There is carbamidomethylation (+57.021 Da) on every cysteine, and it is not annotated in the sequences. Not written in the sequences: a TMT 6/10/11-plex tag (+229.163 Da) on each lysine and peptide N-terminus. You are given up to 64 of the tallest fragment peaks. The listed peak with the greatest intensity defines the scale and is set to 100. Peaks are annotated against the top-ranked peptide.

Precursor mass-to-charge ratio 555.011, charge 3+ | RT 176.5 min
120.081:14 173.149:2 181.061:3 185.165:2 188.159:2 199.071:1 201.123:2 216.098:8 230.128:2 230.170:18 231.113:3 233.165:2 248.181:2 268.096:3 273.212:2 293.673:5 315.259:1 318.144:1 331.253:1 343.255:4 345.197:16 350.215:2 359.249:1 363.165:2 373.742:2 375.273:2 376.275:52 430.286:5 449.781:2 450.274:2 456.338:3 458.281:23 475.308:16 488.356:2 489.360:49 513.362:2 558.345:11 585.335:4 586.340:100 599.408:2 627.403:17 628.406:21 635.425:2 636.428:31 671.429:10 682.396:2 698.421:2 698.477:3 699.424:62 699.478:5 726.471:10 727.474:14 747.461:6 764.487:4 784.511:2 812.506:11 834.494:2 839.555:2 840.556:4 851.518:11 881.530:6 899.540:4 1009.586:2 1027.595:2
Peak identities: y1 +K at 376.275 | y2 +L at 489.360 | y3 +F at 636.428 | y4 +Q at 764.487 | y5 +S at 851.518 | b1 +D at 345.197 | b2 +L at 458.281 | b3 +Q at 586.340 | b4 +L at 699.424 | b5 +L at 812.506 | b6 +S at 899.540 | b7 +Q at 1027.595 | y1-NH3 at 359.249 | y4-NH3 at 747.461 | y5-NH3 at 834.494 | b4-NH3 at 682.396 | b6-H2O at 881.530 | b7-H2O at 1009.586 | a2 at 430.286 | a3 at 558.345 | a4 at 671.429 | a5 at 784.511 | int(LS) at 201.123 | int(SQ) at 216.098 | int(SQF) at 363.165 | Imm-F at 120.081 | intact tag at 230.170
Best candidate: DLQLLSQFLK (almost certain, 99%)
PTMs: only the fixed ones; Molecular formula: C72[13C]8H133N15[15N]2O20; Calculated monoisotopic mass: 1662.0122 Da; Matched intensity: 75%; Bonds covered: 9 of 9; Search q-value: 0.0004; From protein: Adhesion G-protein coupled receptor G1 (ADGRG1, Q9Y653); Location: 182-191; Residues whose order the peaks leave open: none

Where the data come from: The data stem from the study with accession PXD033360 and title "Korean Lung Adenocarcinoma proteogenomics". The biological material was derived from Homo sapiens. Sample details: material: lung tissue; clinical group: never-smoker lung adenocarcinoma without EGFR or ALK alteration; extract: tryptic peptides, high-pH reversed-phase fraction, global proteome; fraction: 2. Peptides were generated by digestion with trypsin. MS2 spectra: HCD, acquired on Q Exactive.